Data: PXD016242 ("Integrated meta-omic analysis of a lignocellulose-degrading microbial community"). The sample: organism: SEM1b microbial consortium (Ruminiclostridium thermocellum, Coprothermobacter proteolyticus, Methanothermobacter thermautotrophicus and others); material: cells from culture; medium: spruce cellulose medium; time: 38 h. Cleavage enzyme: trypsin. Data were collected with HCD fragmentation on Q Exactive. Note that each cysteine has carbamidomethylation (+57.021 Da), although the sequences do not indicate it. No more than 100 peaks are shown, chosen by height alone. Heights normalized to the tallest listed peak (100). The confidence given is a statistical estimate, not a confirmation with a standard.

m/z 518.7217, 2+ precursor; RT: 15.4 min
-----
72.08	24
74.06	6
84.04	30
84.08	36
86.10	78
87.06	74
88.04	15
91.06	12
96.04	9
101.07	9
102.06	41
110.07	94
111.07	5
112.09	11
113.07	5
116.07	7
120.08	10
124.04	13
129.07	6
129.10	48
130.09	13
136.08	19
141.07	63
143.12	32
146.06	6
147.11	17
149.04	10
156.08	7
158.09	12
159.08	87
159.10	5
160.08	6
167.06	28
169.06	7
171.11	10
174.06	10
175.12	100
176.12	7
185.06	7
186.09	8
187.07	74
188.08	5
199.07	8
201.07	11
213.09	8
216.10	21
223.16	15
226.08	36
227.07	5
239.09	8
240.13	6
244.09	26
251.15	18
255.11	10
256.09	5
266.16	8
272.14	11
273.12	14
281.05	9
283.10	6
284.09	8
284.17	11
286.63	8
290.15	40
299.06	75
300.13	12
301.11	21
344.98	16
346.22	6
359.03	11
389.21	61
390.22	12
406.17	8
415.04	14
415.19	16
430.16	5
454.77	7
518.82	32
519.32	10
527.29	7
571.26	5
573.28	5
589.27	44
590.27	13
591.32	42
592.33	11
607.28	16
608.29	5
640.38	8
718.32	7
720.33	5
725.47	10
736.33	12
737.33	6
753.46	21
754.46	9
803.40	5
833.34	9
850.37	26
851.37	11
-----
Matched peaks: 175.12: y1 | 290.15: y2 | 389.21: y3 | 607.28: y4 | 736.33: y5 | 850.37: y6 | 187.07: b2 | 301.11: b3 | 430.16: b4 | 158.09: y1-17 | 589.27: y4-18 | 718.32: y5-18 | 833.34: y6-17 | 169.06: b2-18 | 283.10: b3-18 | 284.09: b3-17 | 159.08: a2 | 273.12: a3 | 72.08: imm(V) | 84.04: imm(E-18) | 87.06: imm(N) | 88.04: imm(D) | 102.06: imm(E) | 112.09: imm(R-17) | 160.08: a2 iso1 | 176.12: y1 iso1 | 188.08: b2 iso1 | 390.22: y3 iso1 | 608.29: y4 iso1 | 737.33: y5 iso1 | 851.37: y6 iso1
Best candidate: GENEW[+31.9898]VDR [0.90]
Cleavages seen: 6 of 7
Taxon: Coprothermobacter proteolyticus
Neutral mass: 1035.429 Da